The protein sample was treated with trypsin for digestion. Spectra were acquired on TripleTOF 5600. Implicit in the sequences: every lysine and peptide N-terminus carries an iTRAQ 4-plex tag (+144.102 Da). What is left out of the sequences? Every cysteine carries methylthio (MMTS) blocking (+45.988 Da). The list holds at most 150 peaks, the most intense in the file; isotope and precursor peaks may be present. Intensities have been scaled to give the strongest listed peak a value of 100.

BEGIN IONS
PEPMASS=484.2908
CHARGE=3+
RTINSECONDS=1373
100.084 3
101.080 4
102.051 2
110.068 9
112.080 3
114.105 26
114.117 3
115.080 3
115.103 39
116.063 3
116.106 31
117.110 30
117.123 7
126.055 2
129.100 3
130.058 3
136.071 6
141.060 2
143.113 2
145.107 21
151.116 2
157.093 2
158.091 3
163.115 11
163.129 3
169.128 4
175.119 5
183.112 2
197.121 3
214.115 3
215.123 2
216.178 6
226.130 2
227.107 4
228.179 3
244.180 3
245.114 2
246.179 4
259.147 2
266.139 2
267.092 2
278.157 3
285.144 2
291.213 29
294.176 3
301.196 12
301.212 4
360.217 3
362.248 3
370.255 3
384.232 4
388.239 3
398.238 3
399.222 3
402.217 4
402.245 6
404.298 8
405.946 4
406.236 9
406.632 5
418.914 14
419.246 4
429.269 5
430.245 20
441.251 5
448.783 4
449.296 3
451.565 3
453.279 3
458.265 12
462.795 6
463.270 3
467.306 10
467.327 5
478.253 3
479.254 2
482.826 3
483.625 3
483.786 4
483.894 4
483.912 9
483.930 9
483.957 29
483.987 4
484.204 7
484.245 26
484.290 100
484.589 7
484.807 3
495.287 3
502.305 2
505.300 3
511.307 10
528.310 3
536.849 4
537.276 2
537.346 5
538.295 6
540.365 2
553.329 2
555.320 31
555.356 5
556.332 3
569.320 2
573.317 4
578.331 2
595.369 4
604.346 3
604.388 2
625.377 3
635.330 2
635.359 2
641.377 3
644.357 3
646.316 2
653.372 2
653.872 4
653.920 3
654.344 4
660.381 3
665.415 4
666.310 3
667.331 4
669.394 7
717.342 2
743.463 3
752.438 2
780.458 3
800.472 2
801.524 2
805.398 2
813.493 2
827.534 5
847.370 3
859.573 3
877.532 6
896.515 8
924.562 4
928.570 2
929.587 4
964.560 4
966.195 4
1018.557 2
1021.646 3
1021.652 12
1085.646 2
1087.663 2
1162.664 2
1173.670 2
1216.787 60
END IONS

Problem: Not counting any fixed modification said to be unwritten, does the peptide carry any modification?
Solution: No modification to report.

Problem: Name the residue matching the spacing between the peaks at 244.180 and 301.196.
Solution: For a gap of 57.016, the match is glycine (G), with residue mass 57.021.

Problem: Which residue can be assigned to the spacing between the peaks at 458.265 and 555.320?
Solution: Observed 97.055, residue mass 97.053, matched to proline (P).

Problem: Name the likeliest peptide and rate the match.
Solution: VGEPPKPPVSR [very high]

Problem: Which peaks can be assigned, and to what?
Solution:
reporter ion 114.105
reporter ion 114.117
reporter ion 115.103
reporter ion 116.106
reporter ion 117.110
reporter ion 117.123
y1-NH3 158.091
y1 175.119
b1 244.180
b2 301.196
y9³⁺ 384.232
a3 402.245
b3 430.245
y4-NH3 441.251
b6²⁺ 448.783
y4 458.265
y7²⁺ 462.795
y8-H2O²⁺ 502.305
y8²⁺ 511.307
y5-NH3 538.295
y5 555.320
b9²⁺ 595.369
y10²⁺ 604.346
y6 827.534
y7 924.562
y8 1021.646